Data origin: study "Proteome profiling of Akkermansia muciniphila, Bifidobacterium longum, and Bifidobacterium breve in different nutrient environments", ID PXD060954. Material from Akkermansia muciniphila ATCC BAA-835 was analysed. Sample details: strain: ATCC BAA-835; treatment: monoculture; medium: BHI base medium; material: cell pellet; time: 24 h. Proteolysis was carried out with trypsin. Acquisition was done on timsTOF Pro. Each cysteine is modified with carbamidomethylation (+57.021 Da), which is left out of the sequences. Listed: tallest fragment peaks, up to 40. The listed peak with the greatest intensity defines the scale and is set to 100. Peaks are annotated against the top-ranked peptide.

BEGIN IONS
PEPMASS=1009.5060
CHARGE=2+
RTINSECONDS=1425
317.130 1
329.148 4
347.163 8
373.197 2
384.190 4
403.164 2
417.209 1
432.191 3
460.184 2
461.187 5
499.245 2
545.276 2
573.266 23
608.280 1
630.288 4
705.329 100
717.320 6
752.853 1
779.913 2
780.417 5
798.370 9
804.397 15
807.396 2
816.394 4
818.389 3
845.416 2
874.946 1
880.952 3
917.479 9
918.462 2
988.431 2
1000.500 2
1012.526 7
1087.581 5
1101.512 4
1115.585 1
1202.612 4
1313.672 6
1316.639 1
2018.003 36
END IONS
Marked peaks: b4 at 329.148 | y3 at 347.163 | AEAM internal at 403.164 | a5 at 432.191 | b5 at 460.184 | a6 at 545.276 | b6 at 573.266 | y6 at 608.280 | b7 at 630.288 | y7 at 705.329 | b8 at 717.320 | y16^2+ at 779.913 | b9-H2O at 798.370 | y8 at 804.397 | b9 at 816.394 | y18^2+ at 880.952 | y9 at 917.479 | b11 at 988.431 | precursor-H2O^2+ at 1000.500 | y11 at 1087.581 | b12 at 1101.512 | y12 at 1202.612 | b14 at 1313.672 | precursor at 2018.003
Top candidate: GAEAMIGSVDGILVPGGFGDR
P(correct): 99%
PTMs: none
Formula: C87H140N24O29S
Theoretical neutral mass: 2016.9939 Da
Precursor mass error: +1.8 ppm
Matched intensity: 86%
Bonds covered: 14 of 20
Protein: CTP synthase (pyrG, B2ULX0)
Position in protein: 338-358
Taxon: Akkermansia muciniphila
Order not fixed by the main ion series: G1-E3, G16-F18, G19-R21